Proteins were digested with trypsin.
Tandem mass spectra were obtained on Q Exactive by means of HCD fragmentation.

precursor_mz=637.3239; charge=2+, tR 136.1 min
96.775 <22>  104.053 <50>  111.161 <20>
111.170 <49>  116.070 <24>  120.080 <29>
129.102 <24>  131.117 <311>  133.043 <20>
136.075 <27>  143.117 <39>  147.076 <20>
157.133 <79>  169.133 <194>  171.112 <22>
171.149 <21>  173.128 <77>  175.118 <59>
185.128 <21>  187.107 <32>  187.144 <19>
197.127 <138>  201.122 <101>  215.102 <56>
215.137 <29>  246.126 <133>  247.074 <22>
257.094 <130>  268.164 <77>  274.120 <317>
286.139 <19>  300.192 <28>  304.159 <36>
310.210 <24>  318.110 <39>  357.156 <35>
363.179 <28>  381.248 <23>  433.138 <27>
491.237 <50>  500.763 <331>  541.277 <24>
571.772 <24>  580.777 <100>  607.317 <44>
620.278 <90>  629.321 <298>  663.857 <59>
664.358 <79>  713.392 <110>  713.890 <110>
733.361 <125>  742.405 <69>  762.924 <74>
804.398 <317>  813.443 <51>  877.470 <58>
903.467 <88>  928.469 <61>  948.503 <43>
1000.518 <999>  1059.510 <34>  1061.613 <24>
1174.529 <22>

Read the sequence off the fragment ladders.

From precursor m/z 637.3239 and charge 2+, the neutral mass comes to 1272.633 Da.

y-ion series, C-terminus onward, starting at 19.018 (water plus a proton):
y1 175.118: +156.100 = R
y3 363.179: +188.061 = maybe G + M, or S + T; order not shown
y4 491.237: +128.058 = Q
y5 620.278: +129.041 = E
y6 733.361: +113.083 = L/I
y7 804.398: +71.037 = A
y8 903.467: +99.069 = V
y9 1000.518: +97.051 = P
The whole peptide (MH+) lies 273.12 above the last y ion, matching maybe C(+57.02) + L/I, or S + W; order not shown

b ions, from the N-terminus, starting at a proton (1.007):
b2 274.120: +273.113 = maybe C(+57.02) + L/I, or S + W; order not shown
b 541.277: +267.157 = a gap, not read here

From these steps alone: <gap 273.113>PVALEQ<gap 188.061>R. Read L as L or I.

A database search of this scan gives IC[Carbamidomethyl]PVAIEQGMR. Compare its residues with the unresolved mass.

- IC[Carbamidomethyl]: calculated 273.115, observed 273.113
- GM: calculated 188.062, observed 188.061
The whole peptide comes to 1272.632 Da, against 1272.633 measured.

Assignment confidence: very high, 99%
Annotated peaks:
104.053  imm. M
133.043  imm. C(cam)
143.117  VA-CO internal
157.133  AI-CO internal
169.133  PV-CO internal
171.112  VA internal
175.118  y1
185.128  AI internal
197.127  PV internal
246.126  a2
268.164  PVA internal
274.120  b2
357.156  C[Carbamidomethyl]PV internal
363.179  y3
381.248  PVAI internal
491.237  y4
500.763  y9++
541.277  b5
571.772  y10-H2O++
580.777  y10++
620.278  y5
733.361  y6
804.398  y7
903.467  y8
1000.518  y9